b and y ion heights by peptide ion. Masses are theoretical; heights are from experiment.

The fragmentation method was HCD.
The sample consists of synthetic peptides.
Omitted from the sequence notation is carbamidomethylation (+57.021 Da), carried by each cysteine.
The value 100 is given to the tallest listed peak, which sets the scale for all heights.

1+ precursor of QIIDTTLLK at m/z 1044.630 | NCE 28
242.15; 41 <b2+>,
260.20; 19 <y2+>,
355.23; 23 <b3+>,
373.28; 33 <y3+>,
470.26; 25 <b4+>,
474.33; 54 <y4+>,
571.31; 34 <b5+>,
575.38; 100 <y5+>,
672.36; 81 <b6+>,
690.40; 61 <y6+>,
785.44; 86 <b7+>,
803.49; 52 <y7+>,
898.52; 32 <b8+>,
916.57; 13 <y8+>

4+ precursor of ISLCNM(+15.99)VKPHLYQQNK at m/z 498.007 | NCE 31
147.11; 36 <y1+>,
201.12; 57 <b2+>,
261.16; 13 <y2+>,
389.21; 5 <y3+>,
465.74; 6 <y7++>,
505.93; 6 <y12+++>,
514.27; 32 <y8++>,
517.27; 13 <y4+>,
559.27; 83 <y13+++>,
578.32; 25 <y9++>,
596.97; 62 <y14+++>,
598.80; 5 <b10++>,
625.98; 89 <y15+++>,
627.85; 13 <y10++>,
680.34; 40 <y5+>,
701.37; 24 <y11++>,
758.39; 78 <y12++>,
793.42; 20 <y6+>,
838.41; 100 <y13++>,
1027.53; 34 <y8+>

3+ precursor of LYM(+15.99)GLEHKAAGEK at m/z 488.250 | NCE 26
147.11; 4 <y1+>,
277.15; 12 <b2+>,
302.18; 1 <y6++>,
333.18; 2 <y3+>,
370.71; 6 <y7++>,
404.21; 3 <y4+>,
424.19; 2 <b3+>,
435.23; 2 <y8++>,
475.25; 6 <y5+>,
491.77; 2 <y9++>,
520.28; 28 <y10++>,
593.80; 100 <y11++>,
594.30; 58 <b5+>,
603.35; 3 <y6+>,
675.33; 64 <y12++>,
740.40; 3 <y7+>,
869.45; 2 <y8+>,
1039.55; 3 <y10+>

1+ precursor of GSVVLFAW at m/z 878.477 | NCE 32
205.10; 34 <y1+>,
244.13; 63 <b3+>,
276.13; 49 <y2+>,
343.20; 100 <b4+>,
456.28; 35 <b5+>,
603.35; 13 <b6+>

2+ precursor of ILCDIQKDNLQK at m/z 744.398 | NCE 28
147.11; 22 <y1+>,
227.18; 23 <b2+>,
275.17; 24 <y2+>,
387.21; 6 <b3+>,
502.23; 31 <b4+>,
502.30; 13 <y4+>,
615.32; 7 <b5+>,
617.33; 20 <y5+>,
631.31; 100 <y10++>,
687.86; 58 <y11++>,
745.42; 19 <y6+>,
873.48; 38 <y7+>,
986.56; 25 <y8+>,
1100.54; 11 <b9+>,
1101.59; 25 <y9+>,
1213.62; 9 <b10+>,
1261.62; 45 <y10+>

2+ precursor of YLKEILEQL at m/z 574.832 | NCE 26
132.10; 38 <y1+>,
260.16; 61 <y2+>,
277.15; 38 <b2+>,
380.73; 3 <b6++>,
389.20; 13 <y3+>,
405.25; 5 <b3+>,
436.76; 3 <y7++>,
445.26; 40 <b7++>,
502.29; 12 <y4+>,
509.28; 31 <b8++>,
534.29; 20 <b4+>,
647.38; 61 <b5+>,
760.46; 84 <b6+>,
872.51; 73 <y7+>,
889.50; 100 <b7+>,
985.59; 12 <y8+>,
1017.56; 53 <b8+>

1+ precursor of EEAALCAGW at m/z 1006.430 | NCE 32
205.10; 16 <y1+>,
259.09; 39 <b2+>,
262.12; 32 <y2+>,
330.13; 99 <b3+>,
333.16; 17 <y3+>,
401.17; 100 <b4+>,
493.19; 72 <y4+>,
514.25; 37 <b5+>,
606.27; 13 <y5+>,
674.28; 12 <b6+>

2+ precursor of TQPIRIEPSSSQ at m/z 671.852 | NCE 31
147.08; 27 <y1+>,
230.11; 45 <b2+>,
234.11; 19 <y2+>,
321.14; 4 <y3+>,
440.25; 2 <b4+>,
505.23; 27 <y5+>,
557.30; 13 <y10++>,
596.35; 4 <b5+>,
709.44; 3 <b6+>,
838.48; 32 <b7+>,
903.45; 3 <y8+>,
1022.56; 6 <b9+>,
1109.59; 10 <b10+>,
1113.59; 100 <y10+>,
1196.63; 11 <b11+>

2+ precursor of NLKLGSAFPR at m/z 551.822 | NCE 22
228.13; 33 <b2+>,
356.23; 17 <b3+>,
438.26; 100 <y8++>,
469.31; 50 <b4+>,
634.33; 100 <y6+>,
747.41; 100 <y7+>,
875.51; 50 <y8+>

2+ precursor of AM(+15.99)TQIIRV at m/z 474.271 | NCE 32
118.09; 2 <y1+>,
219.08; 21 <b2+>,
274.19; 16 <y2+>,
320.13; 4 <b3+>,
387.27; 21 <y3+>,
415.73; 2 <b7++>,
438.75; 2 <y7++>,
448.19; 1 <b4+>,
500.36; 30 <y4+>,
628.41; 35 <y5+>,
729.46; 100 <y6+>,
876.50; 1 <y7+>

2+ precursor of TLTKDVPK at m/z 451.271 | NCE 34
147.11; 49 <y1+>,
215.14; 39 <b2+>,
244.17; 97 <y2+>,
316.19; 3 <b3+>,
343.23; 23 <y3+>,
344.21; 16 <y6++>,
400.75; 12 <y7++>,
458.26; 23 <y4+>,
559.31; 24 <b5+>,
586.36; 25 <y5+>,
658.38; 26 <b6+>,
687.40; 100 <y6+>,
800.49; 6 <y7+>

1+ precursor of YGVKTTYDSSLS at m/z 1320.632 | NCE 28
221.09; 9 <b2+>,
320.16; 14 <b3+>,
448.26; 27 <b4+>,
549.30; 64 <b5+>,
650.35; 50 <b6+>,
671.29; 3 <y6+>,
772.34; 3 <y7+>,
813.41; 60 <b7+>,
873.38; 10 <y8+>,
928.44; 89 <b8+>,
1001.48; 47 <y9+>,
1015.47; 40 <b9+>,
1100.55; 14 <y10+>,
1102.51; 50 <b10+>,
1157.57; 8 <y11+>,
1215.59; 100 <b11+>

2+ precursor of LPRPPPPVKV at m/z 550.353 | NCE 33
118.09; 13 <y1+>,
211.14; 12 <b2+>,
246.18; 47 <y2+>,
270.18; 24 <y5++>,
281.18; 35 <b5++>,
329.71; 40 <b6++>,
367.25; 9 <b3+>,
378.23; 11 <b7++>,
464.30; 4 <b4+>,
491.81; 4 <b9++>,
493.81; 6 <y9++>,
539.36; 6 <y5+>,
658.40; 3 <b6+>,
733.46; 5 <y7+>,
854.52; 100 <b8+>,
986.61; 5 <y9+>

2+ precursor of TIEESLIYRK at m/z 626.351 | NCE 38
147.11; 10 <y1+>,
215.14; 40 <b2+>,
303.21; 7 <y2+>,
344.18; 7 <b3+>,
390.24; 2 <y6++>,
466.28; 23 <y3+>,
519.28; 1 <y8++>,
579.36; 28 <y4+>,
692.45; 17 <y5+>,
779.48; 51 <y6+>,
908.52; 40 <y7+>,
1037.56; 100 <y8+>,
1150.65; 3 <y9+>